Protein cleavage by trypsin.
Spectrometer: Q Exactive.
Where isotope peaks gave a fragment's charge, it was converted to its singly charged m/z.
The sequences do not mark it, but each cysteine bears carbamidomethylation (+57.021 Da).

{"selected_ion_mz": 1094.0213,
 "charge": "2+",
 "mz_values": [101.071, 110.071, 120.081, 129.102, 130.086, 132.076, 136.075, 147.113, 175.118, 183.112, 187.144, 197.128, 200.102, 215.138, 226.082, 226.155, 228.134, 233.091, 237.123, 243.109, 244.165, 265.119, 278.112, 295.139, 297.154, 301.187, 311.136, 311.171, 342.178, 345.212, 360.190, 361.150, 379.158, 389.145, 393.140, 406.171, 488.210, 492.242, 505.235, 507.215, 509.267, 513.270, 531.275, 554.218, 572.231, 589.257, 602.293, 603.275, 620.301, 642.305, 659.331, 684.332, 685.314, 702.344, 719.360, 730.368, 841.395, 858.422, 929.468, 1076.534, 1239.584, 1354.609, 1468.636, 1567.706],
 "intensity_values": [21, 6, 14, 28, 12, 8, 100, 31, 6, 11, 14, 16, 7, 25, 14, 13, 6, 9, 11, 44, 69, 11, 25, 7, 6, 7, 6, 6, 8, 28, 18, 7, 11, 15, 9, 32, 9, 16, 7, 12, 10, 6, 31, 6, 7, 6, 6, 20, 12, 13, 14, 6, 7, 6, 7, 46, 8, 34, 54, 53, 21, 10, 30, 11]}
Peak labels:
immonium Q	101.07
immonium F	120.08
y(1)-H2O	129.10
y(1)-NH3	130.09
immonium Y	136.08
y(1)	147.11
a(2)	187.14
b(2)-H2O	197.13
internal AQ	200.10
b(2)	215.14
y(2)-H2O	226.16
internal QV	228.13
internal TY-CO	237.12
internal NQ	243.11
y(2)	244.17
internal TY	265.12
internal YN	278.11
internal YF	311.14
internal NQV	342.18
y(3)	345.21
b(3)-H2O	360.19
internal TYN-H2O	361.15
internal TYN	379.16
internal NDY	393.14
internal YNQ	406.17
b(4)	492.24
internal YNQV	505.24
internal TYNQ	507.22
y(5)-H2O	513.27
y(5)	531.28
b(5)-H2O	602.29
b(5)-NH3	603.28
b(5)	620.30
y(6)-NH3	642.31
y(6)	659.33
b(6)-NH3	702.34
b(6)	719.36
y(7)	730.37
y(8)-NH3	841.40
y(8)	858.42
y(9)	929.47
y(10)	1076.53
y(11)	1239.58
y(12)	1354.61
Leading candidate: LTYNQVNDYFAQAQGETPK
Probability correct: 99%
Could also be: n/a
Mass error: +0.0 ppm | Cleavages seen: 15 of 18 | Neutral mass: 2186.028 Da